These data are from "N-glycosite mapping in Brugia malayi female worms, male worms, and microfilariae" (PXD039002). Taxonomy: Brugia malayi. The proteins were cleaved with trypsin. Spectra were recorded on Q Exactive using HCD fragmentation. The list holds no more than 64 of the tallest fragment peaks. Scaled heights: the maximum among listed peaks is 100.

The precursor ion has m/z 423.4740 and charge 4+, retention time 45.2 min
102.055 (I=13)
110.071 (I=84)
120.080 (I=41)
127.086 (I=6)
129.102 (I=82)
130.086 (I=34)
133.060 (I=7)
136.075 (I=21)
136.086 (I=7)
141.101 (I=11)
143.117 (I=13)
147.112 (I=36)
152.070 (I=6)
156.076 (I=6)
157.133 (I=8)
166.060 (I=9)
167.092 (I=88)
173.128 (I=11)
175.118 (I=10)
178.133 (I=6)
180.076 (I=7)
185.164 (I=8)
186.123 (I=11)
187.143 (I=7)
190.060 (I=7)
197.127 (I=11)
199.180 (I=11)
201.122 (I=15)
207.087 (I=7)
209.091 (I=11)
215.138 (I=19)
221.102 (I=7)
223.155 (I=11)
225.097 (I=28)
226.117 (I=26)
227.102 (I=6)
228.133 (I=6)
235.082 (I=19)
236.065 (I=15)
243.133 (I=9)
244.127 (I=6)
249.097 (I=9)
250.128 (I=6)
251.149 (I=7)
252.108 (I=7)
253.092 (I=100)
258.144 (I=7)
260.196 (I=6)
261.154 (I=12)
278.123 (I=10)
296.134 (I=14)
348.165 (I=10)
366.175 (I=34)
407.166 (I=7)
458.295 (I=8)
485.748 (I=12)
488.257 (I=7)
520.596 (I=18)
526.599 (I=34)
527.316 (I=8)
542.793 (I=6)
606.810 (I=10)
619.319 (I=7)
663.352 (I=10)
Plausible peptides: {"IDHIELTEH(+57.02)TALNK": "more likely than not", "IDHIELTE(+57.02)HTALNK": "less likely"}
The site of the modification is ambiguous.
Fragment assignments, assuming the first: {"imm(H)": 110.071, "y1-H2O": 129.102, "y1": 147.112, "y1-NH3": 130.086, "b3": 366.175, "y13^3": 526.599, "a2": 201.122, "imm(E)": 102.055, "y2": 261.154, "y8^2": 485.748, "y10^2": 606.810, "b3-H2O": 348.165, "y11^2": 663.352, "y12^3": 488.257, "y2-NH3": 244.127}